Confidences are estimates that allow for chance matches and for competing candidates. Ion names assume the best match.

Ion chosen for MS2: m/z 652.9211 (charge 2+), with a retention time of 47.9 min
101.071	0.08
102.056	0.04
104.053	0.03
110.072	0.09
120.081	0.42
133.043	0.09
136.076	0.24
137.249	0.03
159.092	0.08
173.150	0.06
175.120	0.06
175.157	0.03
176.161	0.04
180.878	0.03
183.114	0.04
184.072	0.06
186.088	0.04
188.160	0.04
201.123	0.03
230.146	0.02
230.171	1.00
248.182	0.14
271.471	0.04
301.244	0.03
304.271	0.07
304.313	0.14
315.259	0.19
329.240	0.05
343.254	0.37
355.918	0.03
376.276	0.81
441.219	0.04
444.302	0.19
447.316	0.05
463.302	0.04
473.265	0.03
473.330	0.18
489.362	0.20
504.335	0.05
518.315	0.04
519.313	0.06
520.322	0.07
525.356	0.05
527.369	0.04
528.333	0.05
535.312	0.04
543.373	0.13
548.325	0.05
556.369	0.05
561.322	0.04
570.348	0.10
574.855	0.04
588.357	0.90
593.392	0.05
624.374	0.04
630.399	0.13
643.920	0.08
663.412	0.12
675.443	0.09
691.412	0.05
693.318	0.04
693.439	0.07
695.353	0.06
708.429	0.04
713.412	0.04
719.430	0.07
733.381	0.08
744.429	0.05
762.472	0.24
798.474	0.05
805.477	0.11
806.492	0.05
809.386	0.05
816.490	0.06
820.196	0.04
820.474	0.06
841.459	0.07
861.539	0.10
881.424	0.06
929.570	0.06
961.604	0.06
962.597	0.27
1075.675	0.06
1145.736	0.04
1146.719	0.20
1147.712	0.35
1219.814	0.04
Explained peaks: intact tag = 230.171 | y1 = 376.276 | b1 = 343.254 | y6 = 962.597 | y4 = 762.472 | y2 = 489.362 | a1 = 315.259 | b2 = 444.302 | b3 = 543.373 | b4 = 630.399 | y5 = 861.539 | y3 = 675.443 | immonium W = 159.092 | parent-18^2 = 643.920 | b5 = 816.490 | b6 = 929.570 | b5-18 = 798.474 | b3-18 = 525.356
Peptide: (tmt)-LTVSWLK(tmt) 65% or (tmt)-ITVSWLK(tmt) 35%
Neutral mass: 1303.828 Da

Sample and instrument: Species sampled: Rattus norvegicus. Conditions of this sample: material: adenohypophysis; multiplexed conditions: negative control and GnRH (gonadorelin) treated. Proteins were cut into peptides with trypsin. Precursors were fragmented using HCD; instrument: Q Exactive HF.